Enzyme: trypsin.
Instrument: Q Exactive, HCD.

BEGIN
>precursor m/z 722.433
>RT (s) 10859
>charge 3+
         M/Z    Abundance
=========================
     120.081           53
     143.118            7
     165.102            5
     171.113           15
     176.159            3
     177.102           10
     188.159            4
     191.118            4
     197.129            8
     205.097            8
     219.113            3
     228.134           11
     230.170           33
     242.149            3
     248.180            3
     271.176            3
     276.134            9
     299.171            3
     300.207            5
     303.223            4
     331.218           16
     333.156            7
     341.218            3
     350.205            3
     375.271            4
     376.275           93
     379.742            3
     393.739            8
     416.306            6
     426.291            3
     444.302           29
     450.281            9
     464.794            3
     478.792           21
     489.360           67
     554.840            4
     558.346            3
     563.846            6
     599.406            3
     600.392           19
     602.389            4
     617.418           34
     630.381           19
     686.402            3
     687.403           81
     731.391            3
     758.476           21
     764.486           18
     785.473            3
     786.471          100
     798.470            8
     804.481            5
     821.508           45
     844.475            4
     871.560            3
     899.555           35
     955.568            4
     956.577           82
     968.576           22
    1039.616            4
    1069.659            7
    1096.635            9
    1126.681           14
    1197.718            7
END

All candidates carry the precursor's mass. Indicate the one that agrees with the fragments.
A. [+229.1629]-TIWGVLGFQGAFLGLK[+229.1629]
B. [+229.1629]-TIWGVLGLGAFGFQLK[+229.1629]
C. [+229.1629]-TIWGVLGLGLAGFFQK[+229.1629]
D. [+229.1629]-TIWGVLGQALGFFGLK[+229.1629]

B.

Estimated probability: 0.99
Ions assigned: {"y1 +K[+229.1629]": 376.275, "y2 +L": 489.360, "y3 +Q": 617.418, "y4 +F": 764.486, "y5 +G": 821.508, "y6 +F": 968.576, "y7 +A": 1039.616, "y8 +G": 1096.635, "b1 +[+229.1629]-T": 331.218, "b2 +I": 444.302, "b3 +W": 630.381, "b4 +G": 687.403, "b5 +V": 786.471, "b6 +L": 899.555, "b7 +G": 956.577, "b8 +L": 1069.659, "b9 +G": 1126.681, "b10 +A": 1197.718, "y3-H2O": 599.406, "y3-NH3": 600.392, "y5-NH3": 804.481, "b2-H2O": 426.291, "a1": 303.223, "a2": 416.306, "a3": 602.389, "a5": 758.476, "a6": 871.560, "internal LG-CO": 143.118, "internal LG": 171.113, "internal FG-CO": 177.102, "internal AF-CO": 191.118, "internal FG": 205.097, "internal AF": 219.113, "internal GLG": 228.134, "internal QL": 242.149, "internal FQ": 276.134, "internal GLGA": 299.171, "internal GFQ": 333.156, "internal LGLG": 341.218, "imm F": 120.081, "intact tag": 230.170}